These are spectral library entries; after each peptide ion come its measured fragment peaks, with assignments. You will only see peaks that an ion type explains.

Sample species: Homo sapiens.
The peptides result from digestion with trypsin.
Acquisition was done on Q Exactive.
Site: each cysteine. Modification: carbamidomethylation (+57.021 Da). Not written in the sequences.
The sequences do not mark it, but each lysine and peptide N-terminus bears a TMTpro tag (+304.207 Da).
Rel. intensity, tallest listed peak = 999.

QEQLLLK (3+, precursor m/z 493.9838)
433.272 307 b1
451.318 906 y1
562.314 235 b2
564.403 919 y2
662.376 48 a3
677.487 239 y3
690.373 999 b3
775.462 88 a4
786.430 22 b4-NH3
790.570 65 y4
803.457 670 b4
916.540 156 b5
Confidence in the match: 0.99

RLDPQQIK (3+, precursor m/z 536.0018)
305.214 60 cleaved tag
345.217 218 b3²⁺
354.177 50 int PQQ
451.319 238 y1
564.403 77 y2
672.400 103 b3-NH3
689.425 309 b3
692.461 54 y3
917.573 999 y5
Confidence in the match: 0.95

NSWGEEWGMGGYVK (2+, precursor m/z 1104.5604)
305.213 176 cleaved tag
419.257 235 b1
451.319 999 y1
478.295 38 a2
506.289 202 b2
550.388 298 y2
664.373 69 a3
692.368 167 b3
713.451 78 y3
749.389 76 b4
770.473 166 y4
827.495 492 y5
878.431 232 b5
958.538 104 y6
1007.475 577 b6
1015.556 701 y7
1095.546 244 p-H2O²⁺
1193.554 544 b7
1201.635 514 y8
1250.575 321 b8
1381.619 550 b9
1516.741 508 y11
1757.793 813 b13
Confidence in the match: 0.99